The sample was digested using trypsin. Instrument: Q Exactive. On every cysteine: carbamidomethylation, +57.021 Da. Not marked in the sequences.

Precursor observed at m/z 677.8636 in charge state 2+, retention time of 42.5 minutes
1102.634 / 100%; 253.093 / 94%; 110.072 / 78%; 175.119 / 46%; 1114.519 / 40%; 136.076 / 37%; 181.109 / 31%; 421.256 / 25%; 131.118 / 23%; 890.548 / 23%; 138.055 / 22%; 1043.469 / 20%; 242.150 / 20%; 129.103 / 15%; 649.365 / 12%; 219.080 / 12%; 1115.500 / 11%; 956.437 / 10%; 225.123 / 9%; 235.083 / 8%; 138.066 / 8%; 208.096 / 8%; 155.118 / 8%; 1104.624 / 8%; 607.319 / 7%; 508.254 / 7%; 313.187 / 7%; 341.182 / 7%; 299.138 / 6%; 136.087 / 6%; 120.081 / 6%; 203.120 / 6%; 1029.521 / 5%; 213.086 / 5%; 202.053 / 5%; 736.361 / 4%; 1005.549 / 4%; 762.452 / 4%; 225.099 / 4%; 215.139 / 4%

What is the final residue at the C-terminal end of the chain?
Arginine [R].

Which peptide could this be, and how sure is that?
HDPDKIIDFVR (0.99)

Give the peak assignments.
imm H 110.072
imm F 120.081
y1 175.119
internal-DP 213.086
a2 225.099
b2-H2O 235.083
b2 253.093
internal-PDK 341.182
y3 421.256
y5 649.365
y6 762.452
y7 890.548
y9 1102.634
Looks chimeric with: LQASGYEVAFDR [z=2] - b2 242.150, b3 313.187, y4 508.254, y5 607.319, y6 736.361, y10 1114.519